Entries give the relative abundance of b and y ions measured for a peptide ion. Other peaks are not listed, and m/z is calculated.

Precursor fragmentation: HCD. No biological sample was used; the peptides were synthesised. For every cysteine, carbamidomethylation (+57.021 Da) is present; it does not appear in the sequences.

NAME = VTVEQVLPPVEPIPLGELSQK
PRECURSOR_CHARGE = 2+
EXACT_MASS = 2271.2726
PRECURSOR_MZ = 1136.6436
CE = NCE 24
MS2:
	147.113 [1] <y1>
	201.123 [1] <b2>
	275.171 [1] <y2>
	300.192 [1] <b3>
	362.203 [2] <y3>
	429.234 [2] <b4>
	475.287 [1] <y4>
	557.293 [13] <b5>
	656.361 [29] <b6>
	661.352 [2] <y6>
	752.424 [32] <y14++>
	769.445 [38] <b7>
	808.967 [2] <y15++>
	866.498 [2] <b8>
	871.488 [11] <y8>
	922.530 [1] <y17++>
	1062.619 [2] <b10>
	1081.625 [7] <y10>
	1191.662 [1] <b11>
	1210.668 [5] <y11>
	1401.799 [1] <b13>
	1406.789 [6] <y13>
	1503.842 [100] <y14>
	1616.926 [9] <y15>
	1715.994 [1] <y16>
//

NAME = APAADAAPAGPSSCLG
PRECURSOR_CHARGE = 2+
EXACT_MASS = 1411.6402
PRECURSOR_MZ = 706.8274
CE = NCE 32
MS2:
	169.097 [21] <b2>
	189.123 [37] <y2>
	240.134 [36] <b3>
	311.171 [18] <b4>
	349.154 [16] <y3>
	426.198 [42] <b5>
	497.235 [47] <b6>
	568.273 [81] <b7>
	620.271 [13] <y6>
	677.292 [17] <y7>
	736.362 [36] <b9>
	793.384 [100] <b10>
	845.382 [66] <y9>
//

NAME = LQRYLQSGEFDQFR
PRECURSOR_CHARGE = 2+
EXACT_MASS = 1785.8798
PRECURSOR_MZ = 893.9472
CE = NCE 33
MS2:
	175.119 [29] <y1>
	242.150 [14] <b2>
	322.187 [6] <y2>
	398.251 [17] <b3>
	450.246 [100] <y3>
	538.280 [2] <b9++>
	561.314 [5] <b4>
	565.273 [4] <y4>
	611.814 [1] <b10++>
	669.328 [3] <b11++>
	674.398 [9] <b5>
	695.325 [2] <y11++>
	712.341 [17] <y5>
	733.357 [2] <b12++>
	773.376 [8] <y12++>
	802.457 [14] <b6>
	806.891 [2] <b13++>
	837.405 [5] <y13++>
	841.384 [3] <y6>
	889.489 [5] <b7>
	898.405 [13] <y7>
	946.510 [3] <b8>
	985.437 [22] <y8>
	1075.553 [19] <b9>
	1113.496 [17] <y9>
	1222.621 [4] <b10>
	1226.580 [16] <y10>
	1337.648 [67] <b11>
	1389.643 [19] <y11>
	1465.707 [6] <b12>
	1612.775 [6] <b13>
//

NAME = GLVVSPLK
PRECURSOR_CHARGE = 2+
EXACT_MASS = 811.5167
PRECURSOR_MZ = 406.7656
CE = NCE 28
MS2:
	147.113 [11] <y1>
	171.113 [39] <b2>
	260.197 [7] <y2>
	270.181 [18] <b3>
	321.713 [15] <y6++>
	357.250 [33] <y3>
	369.250 [2] <b4>
	444.282 [55] <y4>
	543.350 [74] <y5>
	642.419 [100] <y6>
//

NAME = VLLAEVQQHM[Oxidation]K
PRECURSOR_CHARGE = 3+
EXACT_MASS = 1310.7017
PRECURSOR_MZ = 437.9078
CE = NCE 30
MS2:
	147.113 [10] <y1>
	213.160 [43] <b2>
	294.148 [11] <y2>
	326.244 [1] <b3>
	344.166 [2] <y5++>
	393.700 [12] <y6++>
	431.207 [10] <y3>
	458.221 [19] <y7++>
	493.740 [52] <y8++>
	550.282 [100] <y9++>
	559.266 [6] <y4>
	606.824 [27] <y10++>
	687.324 [14] <y5>
	786.393 [12] <y6>
	915.435 [11] <y7>
	986.472 [9] <y8>
//

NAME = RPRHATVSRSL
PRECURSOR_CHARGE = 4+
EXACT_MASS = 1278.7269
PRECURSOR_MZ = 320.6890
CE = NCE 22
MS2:
	240.474 [23] <b6+++>
	274.164 [13] <b4++>
	281.171 [6] <y5++>
	309.683 [25] <b5++>
	354.541 [6] <b9+++>
	360.207 [77] <b6++>
	375.235 [9] <y3>
	409.741 [6] <b7++>
	462.267 [100] <y4>
	561.336 [21] <y5>
//

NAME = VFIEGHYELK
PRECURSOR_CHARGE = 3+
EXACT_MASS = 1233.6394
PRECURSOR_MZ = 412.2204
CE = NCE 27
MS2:
	147.113 [22] <y1>
	247.144 [23] <b2>
	260.197 [33] <y2>
	345.184 [8] <y5++>
	373.695 [19] <y6++>
	389.239 [6] <y3>
	438.217 [29] <y7++>
	494.759 [70] <y8++>
	552.303 [23] <y4>
	568.293 [36] <y9++>
	689.362 [11] <y5>
	746.383 [68] <y6>
	875.426 [100] <y7>
	988.510 [7] <y8>
//

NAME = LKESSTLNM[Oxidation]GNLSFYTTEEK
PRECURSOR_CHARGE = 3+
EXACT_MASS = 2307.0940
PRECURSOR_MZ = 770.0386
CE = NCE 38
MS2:
	147.113 [38] <y1>
	203.103 [15] <y3++>
	242.186 [47] <b2>
	276.155 [63] <y2>
	371.229 [29] <b3>
	405.198 [36] <y3>
	458.261 [12] <b4>
	506.246 [93] <y4>
	510.755 [4] <b9++>
	607.293 [100] <y5>
	646.341 [20] <b6>
	759.425 [19] <b7>
	770.357 [93] <y6>
	873.468 [18] <b8>
	917.425 [53] <y7>
	1004.457 [75] <y8>
	1117.541 [19] <y9>
	1191.567 [9] <b11>
	1231.584 [5] <y10>
	1288.606 [6] <y11>
//

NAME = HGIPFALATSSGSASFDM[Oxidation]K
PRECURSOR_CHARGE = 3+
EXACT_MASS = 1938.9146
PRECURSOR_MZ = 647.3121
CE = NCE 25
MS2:
	147.113 [12] <y1>
	294.148 [19] <y2>
	308.172 [16] <b3>
	312.169 [20] <b6++>
	368.711 [76] <b7++>
	404.229 [76] <b8++>
	409.175 [13] <y3>
	454.753 [52] <b9++>
	473.203 [4] <y9++>
	516.719 [6] <y10++>
	552.293 [23] <b5>
	556.244 [18] <y4>
	567.243 [10] <y11++>
	623.330 [100] <b6>
	643.276 [43] <y5>
	714.313 [30] <y6>
	736.414 [90] <b7>
	801.345 [30] <y7>
	807.451 [67] <b8>
	858.366 [90] <y8>
	908.499 [15] <b9>
	945.398 [66] <y9>
	1032.430 [60] <y10>
	1133.478 [45] <y11>
	1204.515 [7] <y12>
//